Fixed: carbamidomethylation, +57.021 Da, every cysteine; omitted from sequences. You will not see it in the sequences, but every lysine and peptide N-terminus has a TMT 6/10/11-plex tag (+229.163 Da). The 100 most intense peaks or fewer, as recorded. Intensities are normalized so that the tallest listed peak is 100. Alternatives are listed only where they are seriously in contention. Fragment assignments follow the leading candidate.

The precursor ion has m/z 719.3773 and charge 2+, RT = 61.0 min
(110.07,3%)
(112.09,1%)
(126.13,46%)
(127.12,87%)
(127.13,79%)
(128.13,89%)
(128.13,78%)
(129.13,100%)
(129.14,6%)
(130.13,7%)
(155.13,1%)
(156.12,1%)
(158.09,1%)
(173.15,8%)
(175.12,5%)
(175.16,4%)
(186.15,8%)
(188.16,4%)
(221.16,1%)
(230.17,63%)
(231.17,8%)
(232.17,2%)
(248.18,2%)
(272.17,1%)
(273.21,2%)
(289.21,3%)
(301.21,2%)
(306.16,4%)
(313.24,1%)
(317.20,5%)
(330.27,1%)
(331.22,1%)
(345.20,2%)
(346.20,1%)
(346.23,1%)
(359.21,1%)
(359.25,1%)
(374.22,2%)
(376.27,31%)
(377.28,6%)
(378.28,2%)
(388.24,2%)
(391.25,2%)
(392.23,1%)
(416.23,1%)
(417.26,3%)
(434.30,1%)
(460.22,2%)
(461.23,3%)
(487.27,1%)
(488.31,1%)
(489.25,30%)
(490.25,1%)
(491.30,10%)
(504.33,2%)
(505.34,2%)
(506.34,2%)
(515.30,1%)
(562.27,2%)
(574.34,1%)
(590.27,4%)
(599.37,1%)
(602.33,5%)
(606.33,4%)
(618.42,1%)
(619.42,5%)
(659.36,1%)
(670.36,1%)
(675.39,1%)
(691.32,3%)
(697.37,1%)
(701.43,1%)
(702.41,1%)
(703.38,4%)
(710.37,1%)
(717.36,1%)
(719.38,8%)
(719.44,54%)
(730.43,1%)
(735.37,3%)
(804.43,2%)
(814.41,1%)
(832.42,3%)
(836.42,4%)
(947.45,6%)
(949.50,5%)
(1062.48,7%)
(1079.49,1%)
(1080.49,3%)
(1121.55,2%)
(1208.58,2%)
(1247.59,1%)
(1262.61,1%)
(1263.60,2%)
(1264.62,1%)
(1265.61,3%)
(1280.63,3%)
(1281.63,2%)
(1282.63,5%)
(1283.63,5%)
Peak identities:
y1+ +K	376.27
y2+ +D	491.30
y3+ +D	606.33
y4+ +E	735.37
y5+ +T	836.42
y6+ +L	949.50
y8+ +GN[+0.9840]	1121.55
b1+ +S	317.20
b2+ +G	374.22
b3+ +N[+0.9840]	489.25
b4+ +L	602.33
b5+ +T	703.38
b6+ +E	832.42
b7+ +D	947.45
b8+ +D	1062.48
y1-NH3+	359.25
y4-H2O+	717.36
b6-H2O+	814.41
a1+	289.21
a2+	346.23
a4+	574.34
a5+	675.39
a6+	804.43
parent-H2O++	710.37
parent++	719.38
cleaved tag	230.17
reporter ion	126.13
reporter ion	127.12
reporter ion	127.13
reporter ion	128.13
reporter ion	128.13
reporter ion	129.13
reporter ion	129.14
reporter ion	130.13
cleaved tag 13C	231.17
cleaved tag 13C2	232.17
y1+ 13C	377.28
y1+ 13C2	378.28
b3+ 13C	490.25
ID: SGN[+0.9840]LTEDDK - 99%
Elemental formula: C54[13C]8H102N12[15N]2O24 | Calculated mass: 1436.7400 Da | Bonds covered: 8 of 8 | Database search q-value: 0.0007 | Order not fixed by the main ion series: none

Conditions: Organism(s): Homo sapiens. Conditions of this sample: strain: KKU-055; material: biliary tract cancer cells; extract: whole proteome. The proteins were cleaved with trypsin. The measurements were made on Q Exactive.